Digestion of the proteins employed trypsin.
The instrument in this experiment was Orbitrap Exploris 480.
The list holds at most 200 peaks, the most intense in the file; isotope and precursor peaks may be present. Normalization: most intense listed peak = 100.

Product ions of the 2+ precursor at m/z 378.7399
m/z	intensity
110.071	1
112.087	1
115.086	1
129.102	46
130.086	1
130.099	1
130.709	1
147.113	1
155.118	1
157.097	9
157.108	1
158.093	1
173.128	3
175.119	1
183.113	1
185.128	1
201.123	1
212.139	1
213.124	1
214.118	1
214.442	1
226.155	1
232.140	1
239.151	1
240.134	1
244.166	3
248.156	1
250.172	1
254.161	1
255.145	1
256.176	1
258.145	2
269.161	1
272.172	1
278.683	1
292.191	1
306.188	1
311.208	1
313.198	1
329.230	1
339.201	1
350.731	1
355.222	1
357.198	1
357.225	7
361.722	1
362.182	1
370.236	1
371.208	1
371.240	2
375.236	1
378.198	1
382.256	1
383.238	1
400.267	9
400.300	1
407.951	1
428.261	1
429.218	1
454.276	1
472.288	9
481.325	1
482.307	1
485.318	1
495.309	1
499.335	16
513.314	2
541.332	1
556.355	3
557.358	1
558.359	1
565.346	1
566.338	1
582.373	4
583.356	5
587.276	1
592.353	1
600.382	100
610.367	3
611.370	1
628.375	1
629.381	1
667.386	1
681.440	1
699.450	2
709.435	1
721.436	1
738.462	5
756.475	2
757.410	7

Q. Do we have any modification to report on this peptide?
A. No.

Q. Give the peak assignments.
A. 112.09 = imm R-NH3; 129.10 = a2; 130.09 = y1-NH3; 147.11 = y1; 157.10 = b2; 173.13 = internal VT-CO; 183.11 = internal VT-H2O; 201.12 = internal VT; 226.16 = y2-H2O; 240.13 = b3-H2O; 244.17 = y2; 248.16 = b5-H2O++; 250.17 = y4++; 254.16 = internal RP; 256.18 = internal VR; 258.15 = b3; 339.20 = b4-H2O; 357.23 = internal TVR; 382.26 = y3-H2O; 383.24 = y3-NH3; 400.27 = y3; 454.28 = internal TVRP; 481.33 = y4-H2O; 482.31 = y4-NH3; 485.32 = a5; 499.34 = y4; 513.31 = b5; 582.37 = y5-H2O; 583.36 = y5-NH3; 592.35 = b6-H2O; 600.38 = y5; 610.37 = b6; 611.37 = b6 isotope; 681.44 = y6-H2O; 699.45 = y6; 756.48 = precursor

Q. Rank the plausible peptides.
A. GVTVRPK
Reliability: 99%

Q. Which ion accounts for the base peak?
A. It is y5 at m/z 600.382: the last 5 residues (TVRPK), charge 1+.

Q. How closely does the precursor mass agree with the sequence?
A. A theoretical m/z of 378.7400 puts the error at -0.2 ppm.

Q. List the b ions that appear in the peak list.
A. b2, b3, b5 and b6.

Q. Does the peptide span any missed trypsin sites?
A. The peptide contains none.